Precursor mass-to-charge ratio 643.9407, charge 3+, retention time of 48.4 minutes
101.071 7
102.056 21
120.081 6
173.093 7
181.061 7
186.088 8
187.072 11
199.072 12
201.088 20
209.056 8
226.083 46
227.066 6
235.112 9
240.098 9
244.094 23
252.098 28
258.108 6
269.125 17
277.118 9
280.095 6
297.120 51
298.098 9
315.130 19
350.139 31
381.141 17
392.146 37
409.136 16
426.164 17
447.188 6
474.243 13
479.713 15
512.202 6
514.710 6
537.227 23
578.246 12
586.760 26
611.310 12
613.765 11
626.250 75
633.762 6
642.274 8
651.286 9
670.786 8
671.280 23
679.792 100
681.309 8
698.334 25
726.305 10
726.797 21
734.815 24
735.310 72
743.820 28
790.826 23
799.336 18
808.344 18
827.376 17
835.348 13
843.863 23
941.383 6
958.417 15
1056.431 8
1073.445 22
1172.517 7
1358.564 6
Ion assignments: {"y4": 474.243, "y6": 698.334, "y7": 827.376, "y8": 958.417, "y8^2+": 479.713, "y9": 1073.445, "y9^2+": 537.227, "y10": 1172.517, "y10^2+": 586.760, "y11^2+": 651.286, "y12^2+": 679.792, "y13^2+": 743.820, "y14^2+": 808.344, "y15^2+": 843.863, "b2": 244.094, "b3": 315.130, "y2-18": 186.088, "y2-17": 187.072, "y6-17": 681.309, "y8-17": 941.383, "y10-17^2+": 578.246, "y11-18^2+": 642.274, "y12-18^2+": 670.786, "y12-17^2+": 671.280, "y13-18^2+": 734.815, "y13-17^2+": 735.310, "y14-18^2+": 799.336, "y15-17^2+": 835.348, "b2-18": 226.083, "b2-17": 227.066, "b3-18": 297.120, "b4-18": 426.164, "a1": 102.056, "AE-28 internal": 173.093, "AE internal": 201.088, "EQ-18 internal": 240.098, "EQ internal": 258.108, "imm Q": 101.071}
Proposed peptides:
1) ENAEQGEVDMESHRNAN - very high
Mods: none; Molecular formula: C74H116N26O33S; Error: +4.3 ppm; Intensity explained: 66%; Bond coverage: 11 of 16; Source protein: CD99 antigen (CD99, P14209); Species: Homo sapiens; Precursor neutral mass: 1928.800 Da; Order taken from the database: E1-N2, S12-H13, R14-N17

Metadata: The material is from Homo sapiens. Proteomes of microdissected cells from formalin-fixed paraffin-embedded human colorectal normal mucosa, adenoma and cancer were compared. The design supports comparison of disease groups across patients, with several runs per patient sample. For these spectra the fragmentation method was HCD.